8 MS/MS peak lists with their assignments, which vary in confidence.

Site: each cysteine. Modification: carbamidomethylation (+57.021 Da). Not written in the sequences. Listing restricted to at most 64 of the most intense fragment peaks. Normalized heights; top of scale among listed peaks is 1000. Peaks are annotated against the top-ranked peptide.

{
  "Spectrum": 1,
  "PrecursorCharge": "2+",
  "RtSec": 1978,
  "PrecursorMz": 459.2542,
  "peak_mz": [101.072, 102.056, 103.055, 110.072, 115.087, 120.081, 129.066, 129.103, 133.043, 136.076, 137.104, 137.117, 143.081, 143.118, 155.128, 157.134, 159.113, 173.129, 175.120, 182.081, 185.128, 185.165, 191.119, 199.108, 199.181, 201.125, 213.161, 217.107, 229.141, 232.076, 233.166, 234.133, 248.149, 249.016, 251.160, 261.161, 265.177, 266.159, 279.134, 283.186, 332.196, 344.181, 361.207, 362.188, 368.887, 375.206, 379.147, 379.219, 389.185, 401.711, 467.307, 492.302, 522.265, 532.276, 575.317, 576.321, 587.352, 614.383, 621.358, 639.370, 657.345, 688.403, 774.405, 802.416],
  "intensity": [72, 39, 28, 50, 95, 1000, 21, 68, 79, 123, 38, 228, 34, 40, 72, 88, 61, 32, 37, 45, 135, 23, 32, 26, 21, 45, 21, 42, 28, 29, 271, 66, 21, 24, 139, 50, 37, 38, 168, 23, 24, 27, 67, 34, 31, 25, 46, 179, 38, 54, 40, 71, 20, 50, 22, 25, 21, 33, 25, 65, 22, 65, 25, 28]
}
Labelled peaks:
- y1 +Y, 182.081
- y2 +P, 279.134
- y5 +NK[Label:13C(6)15N(2)]Q, 657.345
- b2 +FL, 261.161
- b3 +N, 375.206
- b5 +K[Label:13C(6)15N(2)]Q, 639.370
- y3-18, 389.185
- b5-18, 621.358
- a2, 233.166
- int NK[Label:13C(6)15N(2)]Q, 379.219
- int LNK[Label:13C(6)15N(2)]Q, 492.302
- imm. Q, 101.072
- imm. F, 120.081
- imm. Y, 136.076
First choice: FLNK[Label:13C(6)15N(2)]QPY - very low
Precursor neutral mass: 916.494 Da

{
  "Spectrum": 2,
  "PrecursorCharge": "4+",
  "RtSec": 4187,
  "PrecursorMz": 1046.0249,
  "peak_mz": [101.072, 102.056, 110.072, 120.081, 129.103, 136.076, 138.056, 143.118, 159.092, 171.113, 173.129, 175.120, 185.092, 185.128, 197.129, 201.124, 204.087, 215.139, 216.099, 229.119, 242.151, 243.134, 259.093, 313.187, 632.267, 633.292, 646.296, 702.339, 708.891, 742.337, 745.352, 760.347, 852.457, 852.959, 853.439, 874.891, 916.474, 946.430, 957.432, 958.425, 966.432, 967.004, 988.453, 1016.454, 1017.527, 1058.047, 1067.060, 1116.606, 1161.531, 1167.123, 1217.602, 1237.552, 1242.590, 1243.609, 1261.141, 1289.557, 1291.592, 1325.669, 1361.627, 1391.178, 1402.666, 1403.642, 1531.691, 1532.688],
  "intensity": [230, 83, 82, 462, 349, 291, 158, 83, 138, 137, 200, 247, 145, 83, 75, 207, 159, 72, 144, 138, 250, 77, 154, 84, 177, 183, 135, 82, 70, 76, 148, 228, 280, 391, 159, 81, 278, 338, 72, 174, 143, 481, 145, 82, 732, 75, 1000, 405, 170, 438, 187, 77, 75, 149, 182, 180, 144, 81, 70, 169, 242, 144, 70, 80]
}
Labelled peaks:
- y1 +R, 175.120
- y13^2, 708.891
- y16^2 +SAE, 852.457
- y17^2 +Q, 916.474
- y18^2 +T, 967.004
- y19^2 +T, 1017.527
- y20^2 +V, 1067.060
- y21^2 +V, 1116.606
- y22^2 +T, 1167.123
- y24^2 +ST, 1261.141
- y25^2 +E, 1325.669
- b2 +EE, 259.093
- b6, 760.347
- b7 +W, 946.430
- b9 +SQ, 1161.531
- b10 +Q, 1289.557
- b11 +I, 1402.666
- b12 +E, 1531.691
- y20-18^2, 1058.047
- b6-18, 742.337
- b8-17, 1016.454
- b16-18^2, 966.432
- a1, 102.056
- int TV-28, 173.129
- int TL-18, 197.129
- int TV, 201.124
- int TL, 215.139
- int SQ, 216.099
- int EV, 229.119
- int QI, 242.151
- int EL, 243.134
- imm. Q, 101.072
- imm. Y, 136.076
- imm. W, 159.092
- y16^2 iso1, 852.959
- b12 iso1, 1532.688
First choice: EELD[Dehydrated]KYWSQQIEESTTVVTTQSAEVGAAETTLTELRR - very low
Precursor neutral mass: 4180.070 Da

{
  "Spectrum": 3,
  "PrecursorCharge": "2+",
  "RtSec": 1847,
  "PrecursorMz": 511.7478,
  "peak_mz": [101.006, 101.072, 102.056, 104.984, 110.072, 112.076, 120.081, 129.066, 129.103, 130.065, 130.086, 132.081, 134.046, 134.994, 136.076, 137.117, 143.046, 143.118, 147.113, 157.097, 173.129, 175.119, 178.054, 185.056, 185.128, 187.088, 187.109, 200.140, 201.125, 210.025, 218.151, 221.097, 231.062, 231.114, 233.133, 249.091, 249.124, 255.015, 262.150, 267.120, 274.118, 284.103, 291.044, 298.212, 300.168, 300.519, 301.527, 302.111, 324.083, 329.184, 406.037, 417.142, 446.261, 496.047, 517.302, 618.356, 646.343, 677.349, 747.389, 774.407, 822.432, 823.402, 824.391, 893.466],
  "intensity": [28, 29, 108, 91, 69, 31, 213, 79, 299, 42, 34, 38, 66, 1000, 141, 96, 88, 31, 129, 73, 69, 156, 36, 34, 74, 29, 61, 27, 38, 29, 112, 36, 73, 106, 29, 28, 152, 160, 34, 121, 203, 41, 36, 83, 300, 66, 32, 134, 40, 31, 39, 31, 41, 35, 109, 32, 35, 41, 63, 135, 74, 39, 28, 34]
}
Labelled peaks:
- y1 +R[Label:13C(6)15N(4)], 185.128
- y2 +I, 298.212
- y5 +SYE, 677.349
- y6 +P, 774.407
- b2 +M[Oxidation]T, 249.091
- a2, 221.097
- imm. E, 102.056
- imm. Y, 136.076
First choice: M[Oxidation]TPSYEIR[Label:13C(6)15N(4)] - low
Precursor neutral mass: 1021.481 Da

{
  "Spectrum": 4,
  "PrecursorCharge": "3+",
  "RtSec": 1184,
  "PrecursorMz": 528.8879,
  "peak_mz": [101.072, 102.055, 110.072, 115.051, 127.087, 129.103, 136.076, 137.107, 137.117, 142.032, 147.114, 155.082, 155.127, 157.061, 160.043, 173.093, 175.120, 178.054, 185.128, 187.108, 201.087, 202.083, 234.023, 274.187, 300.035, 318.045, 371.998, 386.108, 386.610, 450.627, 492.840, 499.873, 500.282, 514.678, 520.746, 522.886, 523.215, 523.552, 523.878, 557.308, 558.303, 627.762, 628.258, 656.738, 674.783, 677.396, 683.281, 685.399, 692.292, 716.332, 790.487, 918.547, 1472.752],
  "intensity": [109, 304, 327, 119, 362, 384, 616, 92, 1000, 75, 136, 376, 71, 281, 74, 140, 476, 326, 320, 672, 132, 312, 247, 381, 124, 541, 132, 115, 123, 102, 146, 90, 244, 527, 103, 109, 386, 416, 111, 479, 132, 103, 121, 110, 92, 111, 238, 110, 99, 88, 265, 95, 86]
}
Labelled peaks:
- y1 +R, 175.120
- y2 +V, 274.187
- y4 +PE, 500.282
- y5 +G, 557.308
- y6 +K, 685.399
- y11^2, 627.762
- y12^2 +E, 692.292
- y13^3 +N, 499.873
- b2 +SN, 202.083
- b9^2, 514.678
- y12-18^2, 683.281
- parent-18^3, 522.886
- parent-17^3, 523.215
- imm. E, 102.055
- parent-17^3 iso1, 523.552
- y11^2 iso1, 628.258
First choice: SNEEGSEEKGPEVR and a calcium ion in place of two protons (+37.947 Da), position not fixed by the fragments - fairly high
From protein: 14-3-3 protein sigma (SFN, P31947) | Precursor neutral mass: 1583.642 Da

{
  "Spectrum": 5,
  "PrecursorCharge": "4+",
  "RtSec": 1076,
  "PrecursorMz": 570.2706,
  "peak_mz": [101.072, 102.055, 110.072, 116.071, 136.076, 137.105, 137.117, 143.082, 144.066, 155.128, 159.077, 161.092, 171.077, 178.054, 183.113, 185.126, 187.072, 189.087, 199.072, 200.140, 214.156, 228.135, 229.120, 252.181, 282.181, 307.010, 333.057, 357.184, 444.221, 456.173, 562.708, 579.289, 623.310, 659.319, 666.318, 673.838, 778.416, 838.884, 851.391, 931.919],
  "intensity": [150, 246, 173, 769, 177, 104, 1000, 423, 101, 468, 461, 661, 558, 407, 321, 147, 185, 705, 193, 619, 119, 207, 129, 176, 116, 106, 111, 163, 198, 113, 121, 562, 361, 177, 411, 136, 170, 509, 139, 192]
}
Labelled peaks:
- y1 +K[Label:13C(6)15N(2)], 155.128
- y3 +SD, 357.184
- y4 +S, 444.221
- y11^2, 623.310
- y12^2 +T, 673.838
- y15^2 +SEN, 838.884
- y17^2 +DA, 931.919
- y18^3 +L, 659.319
- b2 +ST, 189.087
- y1-18, 137.117
- b2-18, 171.077
- a2, 161.092
- imm. Q, 101.072
- imm. E, 102.055
First choice: STNLDASENTGNK[Label:13C(6)15N(2)]QDDK[Label:13C(6)15N(2)]SSDK[Label:13C(6)15N(2)] - fairly high
Chemical formula: C69[13C]18H144N22[15N]6O42 | Calculated mass: 2277.0419 Da | Matched intensity: 46% | Bonds covered: 9 of 20 | From protein: Protein ELYS (AHCTF1, Q8WYP5) | Precursor neutral mass: 2277.053 Da

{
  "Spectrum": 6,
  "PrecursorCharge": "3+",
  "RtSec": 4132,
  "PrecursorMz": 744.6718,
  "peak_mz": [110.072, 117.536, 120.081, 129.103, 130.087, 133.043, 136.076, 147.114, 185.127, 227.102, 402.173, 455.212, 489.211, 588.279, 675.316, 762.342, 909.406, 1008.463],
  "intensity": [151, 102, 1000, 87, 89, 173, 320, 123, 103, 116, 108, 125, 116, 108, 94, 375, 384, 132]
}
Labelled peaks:
- y1 +R[Label:13C(6)15N(4)], 185.127
- y3 +CG, 402.173
- y4 +S, 489.211
- y5 +V, 588.279
- y6 +S, 675.316
- y7 +S, 762.342
- y8 +F, 909.406
- y8^2, 455.212
- y9 +V, 1008.463
- int PE, 227.102
- imm. F, 120.081
- imm. C(cam), 133.043
- imm. Y, 136.076
First choice: EACPELDYFVVFSSVSCGR[Label:13C(6)15N(4)] - fairly high
Chemical formula: C91[13C]6H144N20[15N]4O32S2 | Calculated mass: 2230.9903 Da | Matched intensity: 85% | Bonds covered: 8 of 18 | From protein: Fatty acid synthase (FASN, P49327) | Precursor neutral mass: 2230.994 Da

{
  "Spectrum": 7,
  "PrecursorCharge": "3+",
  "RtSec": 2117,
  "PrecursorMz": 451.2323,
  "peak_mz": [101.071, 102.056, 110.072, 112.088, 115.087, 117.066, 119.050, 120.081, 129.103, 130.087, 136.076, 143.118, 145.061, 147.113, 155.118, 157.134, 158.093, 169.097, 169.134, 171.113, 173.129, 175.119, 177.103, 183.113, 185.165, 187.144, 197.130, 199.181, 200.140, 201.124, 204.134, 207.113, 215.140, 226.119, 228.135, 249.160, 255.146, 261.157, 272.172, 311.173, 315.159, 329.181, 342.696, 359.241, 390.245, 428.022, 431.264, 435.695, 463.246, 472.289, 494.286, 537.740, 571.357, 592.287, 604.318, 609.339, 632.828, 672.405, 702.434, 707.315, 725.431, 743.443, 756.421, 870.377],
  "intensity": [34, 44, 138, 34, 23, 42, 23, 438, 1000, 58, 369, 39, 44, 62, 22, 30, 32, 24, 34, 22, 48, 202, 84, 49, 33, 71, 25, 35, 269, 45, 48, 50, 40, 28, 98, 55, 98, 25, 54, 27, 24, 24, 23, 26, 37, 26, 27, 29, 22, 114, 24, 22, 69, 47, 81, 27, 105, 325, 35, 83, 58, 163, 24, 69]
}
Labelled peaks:
- y1 +R, 175.119
- y3 +LA, 359.241
- y6 +PFV, 702.434
- y10^2, 604.318
- y11^2 +G, 632.828
- b2 +SG, 145.061
- y1-17, 158.093
- a2, 117.066
- imm. E, 102.056
- imm. R-17, 112.088
- imm. F, 120.081
First choice: SGGM[Dioxidation]ERPFVLAR - medium
Precursor neutral mass: 1350.675 Da

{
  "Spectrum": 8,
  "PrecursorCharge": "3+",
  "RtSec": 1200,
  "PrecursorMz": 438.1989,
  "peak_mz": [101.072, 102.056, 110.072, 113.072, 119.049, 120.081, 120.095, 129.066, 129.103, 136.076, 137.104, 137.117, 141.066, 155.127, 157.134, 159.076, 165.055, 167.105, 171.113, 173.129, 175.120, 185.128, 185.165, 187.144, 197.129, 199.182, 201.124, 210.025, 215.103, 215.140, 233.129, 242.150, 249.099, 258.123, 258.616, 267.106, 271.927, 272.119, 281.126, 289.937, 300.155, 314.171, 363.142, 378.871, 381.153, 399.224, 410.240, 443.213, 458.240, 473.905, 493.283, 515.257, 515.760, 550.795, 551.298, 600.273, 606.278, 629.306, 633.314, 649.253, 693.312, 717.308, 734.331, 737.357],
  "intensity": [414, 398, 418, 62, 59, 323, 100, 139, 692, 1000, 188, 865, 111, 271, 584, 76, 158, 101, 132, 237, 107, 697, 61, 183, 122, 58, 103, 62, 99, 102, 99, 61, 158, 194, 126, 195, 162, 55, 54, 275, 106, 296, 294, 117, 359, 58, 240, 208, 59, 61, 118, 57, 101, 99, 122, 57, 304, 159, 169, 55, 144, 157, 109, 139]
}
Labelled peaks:
- y1 +R[Label:13C(6)15N(4)], 185.128
- y2 +E, 314.171
- y3 +E, 443.213
- y4 +Y, 606.278
- y5 +Q, 734.331
- b2 +EH, 267.106
- b3 +N, 381.153
- y5-17, 717.308
- b2-18, 249.099
- b3-18, 363.142
- b5-18^2, 281.126
- a1, 102.056
- imm. Q, 101.072
- imm. H, 110.072
- imm. Y, 136.076
First choice: EHNPTQYEER[Label:13C(6)15N(4)] - high
Chemical formula: C48[13C]6H79N13[15N]4O21 | Calculated mass: 1311.5719 Da | Matched intensity: 39% | Bonds covered: 7 of 9 | From protein: Integrin-linked kinase-associated serine/threonine phosphatase 2C (ILKAP, Q9H0C8) | Precursor neutral mass: 1311.575 Da

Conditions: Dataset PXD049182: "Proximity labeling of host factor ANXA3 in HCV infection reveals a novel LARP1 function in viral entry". The study looks for host proteins near annexin A3 (ANXA3) in hepatitis C virus-infected hepatoma cells, using BioID2 proximity labeling with SILAC quantification. ANXA3-BioID2 or BioID2-only cells, HCV-infected or uninfected, were biotin-labeled. SILAC-labeled Huh7.5 cells, biotin labeling, streptavidin pull-down of mixed light/heavy lysates, SDS-PAGE and in-gel trypsin digestion; nanoAcquity C18 60 min gradient, Q Exactive DDA top15 HCD. Conditions of this sample: organism: Homo sapiens; hepatitis C virus; strain: Huh7.5; material: cell lysate streptavidin pull-down; extract: biotinylated proteins, streptavidin enrichment, in-gel trypsin digest. The protein sample was treated with trypsin for digestion. The fragmentation method was HCD, and the measurements were made on Q Exactive.